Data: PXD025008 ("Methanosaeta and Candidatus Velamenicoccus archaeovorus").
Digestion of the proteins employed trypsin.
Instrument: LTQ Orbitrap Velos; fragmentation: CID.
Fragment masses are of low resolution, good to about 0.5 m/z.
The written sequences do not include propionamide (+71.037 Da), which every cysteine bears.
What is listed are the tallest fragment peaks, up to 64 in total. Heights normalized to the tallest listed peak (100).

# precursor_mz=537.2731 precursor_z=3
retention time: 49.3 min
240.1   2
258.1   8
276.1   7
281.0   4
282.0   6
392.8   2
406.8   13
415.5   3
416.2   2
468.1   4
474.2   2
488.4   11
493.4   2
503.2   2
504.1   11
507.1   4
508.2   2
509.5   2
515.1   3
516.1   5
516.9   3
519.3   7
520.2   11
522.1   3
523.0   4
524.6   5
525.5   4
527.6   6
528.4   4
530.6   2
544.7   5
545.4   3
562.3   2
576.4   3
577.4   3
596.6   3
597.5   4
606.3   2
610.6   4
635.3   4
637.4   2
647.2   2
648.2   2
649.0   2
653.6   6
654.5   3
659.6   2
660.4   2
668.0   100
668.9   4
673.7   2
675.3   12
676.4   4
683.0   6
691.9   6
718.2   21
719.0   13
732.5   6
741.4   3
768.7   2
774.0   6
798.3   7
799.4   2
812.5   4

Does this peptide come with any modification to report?
The answer is no.

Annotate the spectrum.
276.1: y(2)+
522.1: y(4)+
635.3: y(5)+
798.3: y(6)+
606.3: y(9)++
675.3: b(5)+
812.5: b(6)+
406.8: b(6)++
488.4: b(7)++
668.0: b(10)++
258.1: y(2)-H2O+
504.1: y(4)-H2O+
718.2: y(11)-H2O++
676.4: b(5)+ isotope
799.4: y(6)+ isotope

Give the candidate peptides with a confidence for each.
RLEYIHYLMDEK (confidence 99%)

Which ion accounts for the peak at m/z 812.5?
At m/z 812.5 the ion is b(6)+, which denotes the first 6 residues (RLEYIH), charge 1+.